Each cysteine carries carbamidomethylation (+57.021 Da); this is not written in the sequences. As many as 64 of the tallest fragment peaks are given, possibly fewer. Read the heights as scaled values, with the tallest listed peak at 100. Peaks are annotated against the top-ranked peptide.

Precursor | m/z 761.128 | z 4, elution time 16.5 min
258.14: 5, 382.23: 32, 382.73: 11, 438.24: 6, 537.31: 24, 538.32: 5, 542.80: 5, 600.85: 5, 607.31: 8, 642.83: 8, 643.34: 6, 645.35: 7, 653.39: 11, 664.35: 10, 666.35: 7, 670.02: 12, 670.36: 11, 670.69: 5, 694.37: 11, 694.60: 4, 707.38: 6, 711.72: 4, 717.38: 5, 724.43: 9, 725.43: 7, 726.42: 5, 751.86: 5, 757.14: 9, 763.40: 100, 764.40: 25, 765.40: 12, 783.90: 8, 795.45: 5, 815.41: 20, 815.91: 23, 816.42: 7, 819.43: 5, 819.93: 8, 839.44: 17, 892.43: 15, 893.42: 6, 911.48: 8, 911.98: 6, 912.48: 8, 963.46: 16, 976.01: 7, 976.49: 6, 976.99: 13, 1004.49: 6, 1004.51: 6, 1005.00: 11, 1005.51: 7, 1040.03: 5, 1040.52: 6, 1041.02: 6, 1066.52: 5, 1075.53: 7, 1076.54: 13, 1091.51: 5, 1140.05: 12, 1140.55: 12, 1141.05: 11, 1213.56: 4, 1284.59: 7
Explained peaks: y4 537.31; y5 666.35; y6 763.40; y6++ 382.23; y7 892.43; y8 963.46; y10 1091.51; y16++ 815.41; b7 653.39; b8 724.43; b9 839.44; b12++ 542.80; b13 1213.56; b13++ 607.31; b14 1284.59; b14++ 642.83; b17++ 783.90; b18++ 819.43; b20++ 911.48; b21++ 976.01; b22++ 1005.00; b22+++ 670.02; b23++ 1040.03; b24++ 1075.53; b25++ 1140.05; a10 912.48; y4 M+1 538.32; y6 M+1 764.40; y7 M+1 893.42
ID: RLGPASAADTGSEAKPGALAEGAAEPEPQRH
Assignment confidence: secure, 99%
Molecular formula: C127H205N41O46; Calculated monoisotopic mass: 3040.4962 Da; Bonds covered: 17 of 30; Precursor neutral mass: 3040.483 Da; Termini: one end was not made by the enzyme

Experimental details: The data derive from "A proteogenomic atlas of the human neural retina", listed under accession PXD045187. The biological source of the sample is Homo sapiens. The sample: material: neural retina; clinical group: healthy (no visual impairment). Enzymatic digestion was performed using chymotrypsin. These spectra were measured on timsTOF Pro 2. Fragment tolerance: 0.5 m/z.